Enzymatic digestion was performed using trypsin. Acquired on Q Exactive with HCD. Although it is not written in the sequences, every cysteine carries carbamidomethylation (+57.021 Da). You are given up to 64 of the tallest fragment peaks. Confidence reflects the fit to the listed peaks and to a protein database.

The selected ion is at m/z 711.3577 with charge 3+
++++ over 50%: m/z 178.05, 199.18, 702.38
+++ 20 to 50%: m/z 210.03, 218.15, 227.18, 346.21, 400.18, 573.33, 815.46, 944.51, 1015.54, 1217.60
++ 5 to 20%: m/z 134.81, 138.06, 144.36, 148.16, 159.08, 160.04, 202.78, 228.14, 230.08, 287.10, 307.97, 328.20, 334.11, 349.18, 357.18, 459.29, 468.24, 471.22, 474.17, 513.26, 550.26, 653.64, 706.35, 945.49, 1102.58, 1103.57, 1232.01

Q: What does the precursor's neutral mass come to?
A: Neutral mass = 3 × (m/z − 1.00728) = 2131.051 Da.

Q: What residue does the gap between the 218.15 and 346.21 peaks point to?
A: Subtraction gives 128.06, which matches the residue mass of glutamine (Q) (128.06).

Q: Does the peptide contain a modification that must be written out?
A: Yes. Mods: oxidation on M9.

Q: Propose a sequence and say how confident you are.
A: IINDGLAAM[Oxidation]DSAELENLQAK
How sure: 99%

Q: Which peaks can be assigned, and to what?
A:
- int(SA), 159.08
- a2, 199.18
- y2, 218.15
- b2, 227.18
- int(IN), 228.14
- int(ND), 230.08
- int(NDG), 287.10
- y3-H2O, 328.20
- int(AM[Oxidation]D), 334.11
- y3, 346.21
- int(LEN), 357.18
- int(INDG), 400.18
- y4, 459.29
- b5, 513.26
- y5, 573.33
- y6, 702.38
- y7, 815.46
- y8, 944.51
- y9, 1015.54
- y10, 1102.58
- y11, 1217.60

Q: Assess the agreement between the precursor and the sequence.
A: The theoretical value, m/z 711.3562, yields a relative error of +2.1 ppm.

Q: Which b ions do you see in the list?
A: b2 and b5.